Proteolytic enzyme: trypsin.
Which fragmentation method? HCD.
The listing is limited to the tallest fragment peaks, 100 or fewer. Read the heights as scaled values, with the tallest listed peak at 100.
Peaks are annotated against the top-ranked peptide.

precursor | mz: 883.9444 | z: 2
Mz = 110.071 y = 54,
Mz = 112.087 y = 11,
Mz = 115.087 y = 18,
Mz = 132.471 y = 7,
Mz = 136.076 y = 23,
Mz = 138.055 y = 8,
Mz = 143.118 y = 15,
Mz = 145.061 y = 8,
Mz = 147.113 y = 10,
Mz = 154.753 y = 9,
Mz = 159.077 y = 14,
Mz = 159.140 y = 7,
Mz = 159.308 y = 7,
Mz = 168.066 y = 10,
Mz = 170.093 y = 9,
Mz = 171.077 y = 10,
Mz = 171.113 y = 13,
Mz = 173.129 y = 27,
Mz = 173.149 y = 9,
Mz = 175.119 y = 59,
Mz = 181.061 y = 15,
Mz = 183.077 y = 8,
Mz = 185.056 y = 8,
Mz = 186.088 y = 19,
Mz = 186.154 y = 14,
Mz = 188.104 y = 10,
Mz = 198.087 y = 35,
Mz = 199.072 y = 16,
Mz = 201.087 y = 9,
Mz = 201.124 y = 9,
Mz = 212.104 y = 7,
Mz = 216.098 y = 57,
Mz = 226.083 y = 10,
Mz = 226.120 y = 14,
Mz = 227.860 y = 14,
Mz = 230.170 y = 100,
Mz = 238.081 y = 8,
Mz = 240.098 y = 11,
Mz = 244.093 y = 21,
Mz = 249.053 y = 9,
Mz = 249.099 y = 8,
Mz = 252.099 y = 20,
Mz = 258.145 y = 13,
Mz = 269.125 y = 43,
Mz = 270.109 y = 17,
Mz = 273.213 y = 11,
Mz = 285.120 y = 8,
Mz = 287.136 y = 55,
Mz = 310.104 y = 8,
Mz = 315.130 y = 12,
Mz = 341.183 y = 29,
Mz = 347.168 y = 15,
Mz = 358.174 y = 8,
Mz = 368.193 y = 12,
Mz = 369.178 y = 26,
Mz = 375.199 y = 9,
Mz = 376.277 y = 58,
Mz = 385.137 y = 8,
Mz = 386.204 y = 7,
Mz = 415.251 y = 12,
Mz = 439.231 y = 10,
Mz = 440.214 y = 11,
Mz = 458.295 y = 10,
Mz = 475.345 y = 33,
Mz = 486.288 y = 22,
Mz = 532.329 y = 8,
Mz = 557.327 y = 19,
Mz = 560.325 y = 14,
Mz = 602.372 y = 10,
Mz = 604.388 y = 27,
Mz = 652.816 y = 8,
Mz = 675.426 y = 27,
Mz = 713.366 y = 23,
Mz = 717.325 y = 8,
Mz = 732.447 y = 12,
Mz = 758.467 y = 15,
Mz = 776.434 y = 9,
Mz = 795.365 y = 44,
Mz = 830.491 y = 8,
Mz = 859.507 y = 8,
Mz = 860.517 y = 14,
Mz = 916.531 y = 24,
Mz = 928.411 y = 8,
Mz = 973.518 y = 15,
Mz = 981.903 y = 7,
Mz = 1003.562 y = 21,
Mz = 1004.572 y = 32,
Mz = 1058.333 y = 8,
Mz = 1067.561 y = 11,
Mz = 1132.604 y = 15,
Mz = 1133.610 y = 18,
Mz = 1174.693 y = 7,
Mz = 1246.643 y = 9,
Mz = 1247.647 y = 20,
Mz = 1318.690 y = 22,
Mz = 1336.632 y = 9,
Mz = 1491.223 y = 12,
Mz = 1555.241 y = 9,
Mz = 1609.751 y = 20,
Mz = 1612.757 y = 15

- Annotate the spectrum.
  a2 at 188.104, b2-H2O at 198.087, b2-NH3 at 199.072, b2 at 216.098, cleaved tag at 230.170, internal-SAV at 258.145, b3-H2O at 269.125, b3-NH3 at 270.109, b3 at 287.136, internal-ANE at 315.130, b4-H2O at 368.193, b4-NH3 at 369.178, y1 at 376.277, b4 at 386.204, b5-H2O at 439.231, b5-NH3 at 440.214, y2 at 475.345, y3 at 604.388, y4 at 675.426, y5-CH4SO at 758.467, y6-CH4SO at 859.507, y7-CH4SO at 916.531, b10-NH3 at 928.411, y8-CH4SO at 1003.562, y8 at 1067.561, y9-CH4SO at 1132.604, y9-CH4SO isotope at 1133.610, y10-CH4SO at 1246.643

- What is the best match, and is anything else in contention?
  QSAVANESGTM[Oxidation]AEVK[TMT6plex] - near certain

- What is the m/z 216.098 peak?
  It is b2 at m/z 216.098: the first 2 residues (QS), charge 1+.

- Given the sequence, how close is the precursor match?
  The error is +1.3 ppm, given a calculated m/z of 883.9432.

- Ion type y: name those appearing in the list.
  y1, y2, y3, y4 and y8.

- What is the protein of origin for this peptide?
  LD44914p (Dmel\CG1635, Q95TK5), residues 47 to 61.